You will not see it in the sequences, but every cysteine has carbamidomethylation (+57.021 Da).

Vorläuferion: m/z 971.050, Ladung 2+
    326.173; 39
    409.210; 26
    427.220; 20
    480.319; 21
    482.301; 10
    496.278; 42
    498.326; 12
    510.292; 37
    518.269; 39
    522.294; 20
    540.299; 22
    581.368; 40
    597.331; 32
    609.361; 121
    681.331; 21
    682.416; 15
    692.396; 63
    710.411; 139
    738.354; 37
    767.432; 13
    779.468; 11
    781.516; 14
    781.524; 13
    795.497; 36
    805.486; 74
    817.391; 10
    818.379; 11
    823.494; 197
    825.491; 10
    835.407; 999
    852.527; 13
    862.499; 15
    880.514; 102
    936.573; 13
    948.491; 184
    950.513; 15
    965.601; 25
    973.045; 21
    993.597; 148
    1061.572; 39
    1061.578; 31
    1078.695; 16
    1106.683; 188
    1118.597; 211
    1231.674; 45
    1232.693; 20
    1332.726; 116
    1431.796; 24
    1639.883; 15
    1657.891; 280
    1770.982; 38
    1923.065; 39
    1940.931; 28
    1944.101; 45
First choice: LGLPEVTLGLIPGYGGTQR
Probability correct: 99%
Alternatives: none in contention
Elemental formula: C88H145N23O26; Calculated monoisotopic mass: 1940.0731 Da; Matched intensity: 88%; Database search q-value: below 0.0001; Stretches of unproven order: L1-G2, P4-E5, G15-R19
Fragment ions: 518.269 y_5, 681.331 y_6, 738.354 y_7, 835.407 y_8, 948.491 y_9, 1061.572 y_10, 1118.597 y_11, 1231.674 y_12, 1332.726 y_13, 1431.796 y_14, 1657.891 y_16, 1770.982 y_17, 510.292 b_5, 609.361 b_6, 710.411 b_7, 823.494 b_8, 880.514 b_9, 993.597 b_10, 1106.683 b_11, 817.391 y_8-H2O, 818.379 y_8-NH3, 1639.883 y_16-H2O, 692.396 b_7-H2O, 805.486 b_8-H2O, 862.499 b_9-H2O, 482.301 a_5, 581.368 a_6, 682.416 a_7, 795.497 a_8, 965.601 a_10, 1078.695 a_11, 326.173 int. PEV, 427.220 int. PEVT

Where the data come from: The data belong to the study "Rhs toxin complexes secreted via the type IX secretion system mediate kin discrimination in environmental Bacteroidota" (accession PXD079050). The sample originates from Chryseobacterium nematophagum. Sample details: material: culture supernatant (secreted proteins); time: overnight culture; extract: TCA precipitation. The digestion used trypsin. What were the spectra measured on? timsTOF HT.